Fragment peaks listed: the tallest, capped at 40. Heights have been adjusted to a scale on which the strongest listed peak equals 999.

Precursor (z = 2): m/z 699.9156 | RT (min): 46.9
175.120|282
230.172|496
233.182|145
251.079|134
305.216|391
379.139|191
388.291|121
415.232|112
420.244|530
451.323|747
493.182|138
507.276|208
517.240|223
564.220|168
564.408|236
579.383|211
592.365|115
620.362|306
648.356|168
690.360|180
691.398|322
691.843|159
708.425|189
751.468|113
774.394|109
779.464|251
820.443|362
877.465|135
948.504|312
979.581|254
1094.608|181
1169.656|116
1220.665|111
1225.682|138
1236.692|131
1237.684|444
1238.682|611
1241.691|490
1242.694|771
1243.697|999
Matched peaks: y1 +K[TMTpro] 451.323, y4 +TQA 751.468, y6 +ID 979.581, b1 +[TMTpro]-D 420.244, b3 +ID 648.356, b5 +TQ 877.465, b6 +A 948.504, a3 620.362, prec-NH3²⁺ 691.398, whole tag 305.216
Candidates, best first:
1. [TMTpro]-DIDTQAK[TMTpro], 90%
Modified residues: a TMTpro tag on the N-terminus and a TMTpro tag on K7; Formula: C48[13C]14H105N11[15N]4O20; Precursor error: +11.1 ppm; Intensity explained: 29%; Cleavages seen: 4 of 6; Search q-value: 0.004; Source protein: Deubiquitinase MYSM1 (Mysm1, Q69Z66); Protein positions: 660-666; Organism: Mus musculus; Residues whose order the peaks leave open: I2-D3, T4-Q5

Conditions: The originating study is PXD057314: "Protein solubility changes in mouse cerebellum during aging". The sample derives from Mus musculus. Protein digestion was performed with trypsin. How were the spectra acquired? On Orbitrap Exploris 480, using HCD.